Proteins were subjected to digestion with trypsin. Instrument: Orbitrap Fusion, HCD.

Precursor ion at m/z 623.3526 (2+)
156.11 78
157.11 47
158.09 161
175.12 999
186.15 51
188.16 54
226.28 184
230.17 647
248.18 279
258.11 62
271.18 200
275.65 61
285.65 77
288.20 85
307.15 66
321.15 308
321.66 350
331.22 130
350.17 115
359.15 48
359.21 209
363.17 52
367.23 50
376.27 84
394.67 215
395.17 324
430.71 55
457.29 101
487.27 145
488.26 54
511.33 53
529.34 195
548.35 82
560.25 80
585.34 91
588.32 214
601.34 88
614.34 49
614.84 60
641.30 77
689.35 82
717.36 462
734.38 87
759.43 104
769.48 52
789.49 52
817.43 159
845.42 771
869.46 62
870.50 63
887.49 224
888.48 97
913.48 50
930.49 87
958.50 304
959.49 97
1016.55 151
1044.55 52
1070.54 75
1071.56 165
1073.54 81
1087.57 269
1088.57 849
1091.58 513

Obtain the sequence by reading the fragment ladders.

Given a precursor m/z of 623.3526 and a charge of 2+, the neutral mass equals 1244.691 Da.

Reading from the C-terminal end, the y series starts at water plus a proton (19.018):
y1 175.12: +156.10 = R
y2 288.20: +113.08 = L/I
y4 529.34: +241.14 = a gap, perhaps L/I + Q
y6 759.43: +230.09 = a gap, perhaps E + T, or M + V
y7 887.49: +128.06 = Q
Last y -> MH+ (whole peptide): 358.21 = E with the terminal +229.16

Reading the b ions from the N-terminus, with a proton (1.007) as the start:
b1 359.21: +358.20 = E with the terminal +229.16
b2 487.27: +128.06 = Q
b3 588.32: +101.05 = T
b4 717.36: +129.04 = E
b5 845.42: +128.06 = Q
b6 958.50: +113.08 = L/I
Delta (MH+ - H2O - last b): 269.19 = a gap, perhaps L/I + R

For the matched peptide, [+229.1629]-EQTEQILR, the calculated mass is 1244.693 Da. The mass differences alone cannot distinguish L from I.

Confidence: 0.99
Ion assignments:
157.11,y1-H2O
158.09,y1-NH3
175.12,y1
230.17,whole tag
271.18,y2-NH3
288.20,y2
331.22,a1
359.15,int QTE
359.21,b1
487.27,b2
529.34,y4
588.32,b3
614.34,parent-H2O 2+
614.84,parent-NH3 2+
717.36,b4
759.43,y6
817.43,a5
845.42,b5
887.49,y7
958.50,b6